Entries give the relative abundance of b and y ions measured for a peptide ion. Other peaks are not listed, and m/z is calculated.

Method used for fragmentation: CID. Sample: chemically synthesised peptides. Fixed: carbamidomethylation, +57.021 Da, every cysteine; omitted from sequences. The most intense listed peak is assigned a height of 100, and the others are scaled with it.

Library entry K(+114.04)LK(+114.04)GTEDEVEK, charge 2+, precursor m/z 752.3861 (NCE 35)
```
• 276.155; 6 [y2]
• 356.229; 19 [b2]
• 375.224; 5 [y3]
• 504.266; 18 [y4]
• 565.278; 2 [b8 2+]
• 574.775; 5 [y9 2+]
• 598.367; 56 [b3]
• 614.812; 4 [b9 2+]
• 619.293; 9 [y5]
• 631.317; 5 [y10 2+]
• 655.389; 4 [b4]
• 679.333; 3 [b10 2+]
• 849.384; 5 [y7]
• 885.479; 11 [b6]
• 906.405; 100 [y8]
• 1000.506; 17 [b7]
• 1129.548; 13 [b8]
• 1148.543; 63 [y9]
• 1228.617; 20 [b9]
• 1261.627; 6 [y10]
• 1357.659; 14 [b10]
```

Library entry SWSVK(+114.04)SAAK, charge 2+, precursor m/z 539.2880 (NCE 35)
```
• 218.150; 3 [y2]
• 274.119; 39 [b2]
• 289.187; 2 [y3]
• 361.151; 5 [b3]
• 376.219; 16 [y4]
• 402.732; 7 [y7 2+]
• 430.717; 1 [b7 2+]
• 460.219; 1 [b4]
• 466.235; 2 [b8 2+]
• 495.772; 6 [y8 2+]
• 618.357; 26 [y5]
• 702.357; 9 [b5]
• 717.425; 18 [y6]
• 789.389; 2 [b6]
• 804.457; 100 [y7]
• 860.426; 5 [b7]
• 931.463; 9 [b8]
```

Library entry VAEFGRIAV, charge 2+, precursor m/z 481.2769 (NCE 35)
```
• 171.113; 25 [b2]
• 189.123; 8 [y2]
• 300.155; 19 [b3]
• 302.207; 3 [y3]
• 387.219; 15 [b7 2+]
• 396.224; 22 [y7 2+]
• 422.737; 100 [b8 2+]
• 431.743; 5 [y8 2+]
• 447.224; 16 [b4]
• 458.309; 7 [y4]
• 504.245; 3 [b5]
• 515.330; 35 [y5]
• 660.346; 6 [b6]
• 662.398; 50 [y6]
• 773.430; 21 [b7]
• 791.441; 53 [y7]
• 844.468; 26 [b8]
• 862.478; 7 [y8]
```

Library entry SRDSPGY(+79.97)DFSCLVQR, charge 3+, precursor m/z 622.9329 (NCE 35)
```
• 175.119; 3 [y1]
• 223.603; 1 [b4 2+]
• 244.140; 4 [b2]
• 258.169; 2 [y4 2+]
• 272.130; 3 [b5 2+]
• 300.640; 2 [b6 2+]
• 303.178; 29 [y2]
• 338.184; 8 [y5 2+]
• 359.167; 3 [b3]
• 381.700; 12 [y6 2+]
• 402.246; 38 [y3]
• 422.155; 10 [b7 2+]
• 446.199; 11 [b4]
• 455.234; 8 [y7 2+]
• 479.669; 12 [b8 2+]
• 512.748; 6 [y8 2+]
• 515.330; 27 [y4]
• 553.203; 34 [b9 2+]
• 596.719; 100 [b10 2+]
• 600.274; 24 [b6]
• 634.263; 2 [y9 2+]
• 662.773; 3 [y10 2+]
• 675.361; 28 [y5]
• 676.734; 18 [b11 2+]
• 711.300; 8 [y11 2+]
• 733.276; 48 [b12 2+]
• 754.816; 5 [y12 2+]
• 762.393; 37 [y6]
• 782.811; 58 [b13 2+]
• 812.329; 11 [y13 2+]
• 843.303; 10 [b7]
• 846.840; 38 [b14 2+]
• 890.380; 1 [y14 2+]
• 909.461; 4 [y7]
• 958.330; 14 [b8]
• 1024.488; 3 [y8]
• 1105.399; 6 [b9]
• 1192.431; 3 [b10]
```

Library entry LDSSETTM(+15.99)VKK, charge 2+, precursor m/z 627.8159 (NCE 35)
```
• 229.118; 5 [b2]
• 275.208; 2 [y2]
• 316.150; 3 [b3]
• 374.276; 2 [y3]
• 426.728; 2 [y7 2+]
• 470.244; 3 [y8 2+]
• 513.760; 100 [y9 2+]
• 521.312; 4 [y4]
• 532.225; 4 [b5]
• 554.763; 1 [b10 2+]
• 571.274; 24 [y10 2+]
• 622.359; 1 [y5]
• 723.407; 18 [y6]
• 734.320; 1 [b7]
• 852.450; 10 [y7]
• 881.356; 2 [b8]
• 939.482; 7 [y8]
• 980.424; 5 [b9]
• 1026.514; 12 [y9]
• 1108.519; 3 [b10]
• 1141.541; 2 [y10]
```

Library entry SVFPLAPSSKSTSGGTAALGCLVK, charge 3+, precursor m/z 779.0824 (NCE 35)
```
• 260.152; 1 [y4 2+]
• 334.176; 4 [b3]
• 359.265; 2 [y3]
• 431.229; 2 [b4]
• 466.765; 1 [y9 2+]
• 495.276; 2 [y10 2+]
• 507.785; 2 [b10 2+]
• 519.296; 5 [y4]
• 523.787; 2 [y11 2+]
• 544.313; 4 [b5]
• 551.301; 2 [b11 2+]
• 567.303; 2 [y12 2+]
• 576.317; 18 [y5]
• 601.824; 1 [b12 2+]
• 615.350; 12 [b6]
• 617.827; 2 [y13 2+]
• 645.340; 7 [b13 2+]
• 661.343; 2 [y14 2+]
• 673.851; 7 [b14 2+]
• 689.401; 19 [y6]
• 702.362; 5 [b15 2+]
• 712.403; 7 [b7]
• 725.390; 7 [y15 2+]
• 752.886; 12 [b16 2+]
• 760.439; 100 [y7]
• 768.906; 7 [y16 2+]
• 788.404; 1 [b17 2+]
• 799.435; 2 [b8]
• 812.422; 2 [y17 2+]
• 823.923; 9 [b18 2+]
• 831.476; 7 [y8]
• 860.949; 35 [y18 2+]
• 880.465; 24 [b19 2+]
• 886.467; 5 [b9]
• 896.467; 13 [y19 2+]
• 908.976; 6 [b20 2+]
• 932.523; 7 [y9]
• 953.009; 6 [y20 2+]
• 989.545; 10 [y10]
• 1001.536; 62 [y21 2+]
• 1014.562; 3 [b10]
• 1045.533; 12 [b22 2+]
• 1046.566; 10 [y11]
• 1075.070; 11 [y22 2+]
• 1095.067; 27 [b23 2+]
• 1101.594; 2 [b11]
• 1124.604; 2 [y23 2+]
• 1133.598; 2 [y12]
• 1202.642; 2 [b12]
```

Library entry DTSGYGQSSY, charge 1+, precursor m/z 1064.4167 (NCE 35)
```
• 356.145; 6 [y3]
• 361.135; 2 [b4]
• 484.204; 12 [y4]
• 524.199; 32 [b5]
• 541.225; 41 [y5]
• 581.220; 10 [b6]
• 704.289; 27 [y6]
• 709.279; 100 [b7]
• 761.310; 70 [y7]
• 796.311; 80 [b8]
• 848.342; 86 [y8]
• 883.343; 96 [b9]
• 949.390; 5 [y9]
```

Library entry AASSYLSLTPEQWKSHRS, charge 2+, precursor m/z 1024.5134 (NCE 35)
```
• 399.210; 5 [y3]
• 480.209; 1 [b5]
• 486.242; 13 [y4]
• 577.789; 2 [y9 2+]
• 593.293; 2 [b6]
• 614.337; 6 [y5]
• 628.313; 2 [y10 2+]
• 680.325; 1 [b7]
• 728.371; 7 [y12 2+]
• 784.913; 8 [y13 2+]
• 793.409; 2 [b8]
• 800.416; 11 [y6]
• 866.444; 6 [y14 2+]
• 893.942; 2 [b16 2+]
• 894.457; 7 [b9]
• 909.960; 5 [y15 2+]
• 928.475; 12 [y7]
• 953.476; 6 [y16 2+]
• 971.992; 22 [b17 2+]
• 988.995; 69 [y17 2+]
• 991.509; 2 [b10]
• 1057.517; 2 [y8]
• 1154.570; 100 [y9]
• 1255.618; 50 [y10]
• 1368.702; 13 [y11]
• 1434.690; 2 [b13]
• 1455.734; 26 [y12]
• 1568.818; 5 [y13]
• 1649.817; 2 [b15]
• 1786.876; 2 [b16]
```

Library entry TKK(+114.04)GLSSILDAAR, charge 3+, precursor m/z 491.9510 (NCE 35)
```
• 175.119; 3 [y1]
• 230.150; 4 [b2]
• 246.156; 3 [y2]
• 273.156; 6 [y5 2+]
• 317.193; 12 [y3]
• 321.700; 4 [b5 2+]
• 329.698; 7 [y6 2+]
• 365.216; 5 [b6 2+]
• 373.214; 4 [y7 2+]
• 408.732; 10 [b7 2+]
• 416.730; 5 [y8 2+]
• 432.220; 62 [y4]
• 465.274; 72 [b8 2+]
• 472.288; 6 [b3]
• 473.272; 27 [y9 2+]
• 521.816; 63 [b9 2+]
• 529.309; 2 [b4]
• 545.304; 100 [y5]
• 579.330; 17 [b10 2+]
• 614.848; 14 [b11 2+]
• 622.852; 19 [y11 2+]
• 642.393; 13 [b5]
• 650.367; 5 [b12 2+]
• 658.388; 9 [y6]
• 686.899; 2 [y12 2+]
• 729.425; 9 [b6]
• 745.420; 6 [y7]
• 816.457; 6 [b7]
• 832.452; 2 [y8]
• 929.541; 5 [b8]
```

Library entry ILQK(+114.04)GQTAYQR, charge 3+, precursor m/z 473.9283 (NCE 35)
```
• 175.119; 1 [y1]
• 227.175; 26 [b2]
• 269.143; 1 [y4 2+]
• 299.190; 1 [b4 2+]
• 303.178; 4 [y2]
• 319.666; 5 [y5 2+]
• 327.700; 1 [b5 2+]
• 355.234; 10 [b3]
• 383.696; 7 [y6 2+]
• 391.730; 11 [b6 2+]
• 412.206; 6 [y7 2+]
• 442.253; 9 [b7 2+]
• 466.241; 25 [y3]
• 533.275; 22 [y8 2+]
• 537.278; 18 [y4]
• 559.304; 1 [b9 2+]
• 597.305; 1 [y9 2+]
• 597.372; 100 [b4]
• 623.333; 1 [b10 2+]
• 638.326; 17 [y5]
• 653.847; 13 [y10 2+]
• 654.393; 11 [b5]
• 782.452; 4 [b6]
• 823.406; 2 [y7]
```